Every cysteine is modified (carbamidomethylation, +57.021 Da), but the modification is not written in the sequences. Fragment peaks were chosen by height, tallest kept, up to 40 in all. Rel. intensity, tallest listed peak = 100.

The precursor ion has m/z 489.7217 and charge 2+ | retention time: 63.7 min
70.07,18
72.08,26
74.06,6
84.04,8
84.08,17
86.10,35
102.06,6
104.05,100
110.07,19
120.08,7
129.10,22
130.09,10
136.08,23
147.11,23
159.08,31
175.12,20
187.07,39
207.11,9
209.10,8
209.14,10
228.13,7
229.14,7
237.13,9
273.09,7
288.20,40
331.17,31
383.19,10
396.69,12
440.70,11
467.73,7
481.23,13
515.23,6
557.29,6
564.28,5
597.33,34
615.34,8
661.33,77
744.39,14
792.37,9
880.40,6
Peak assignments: 70.07: P immonium, 72.08: V immonium, 84.08: K-NH3 immonium, 104.05: M immonium, 129.10: y1-H2O, 130.09: y1-NH3, 147.11: y1, 159.08: a2, 187.07: b2, 331.17: y6++, 396.69: y7++, 515.23: internal PNM(+15.99)GV, 564.28: y5, 597.33: y6-CH4SO, 661.33: y6, 792.37: y7
Peptide: DAMPNM(+15.99)GVK
Estimated confidence: 99%
Modified residues: oxidation on M6
Error: -2.2 ppm
Bond coverage: 4 of 8
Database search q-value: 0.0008
Order not fixed by the main ion series: D1-A2, N5-V8

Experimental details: The digestion used trypsin. Measured on Q Exactive (HCD).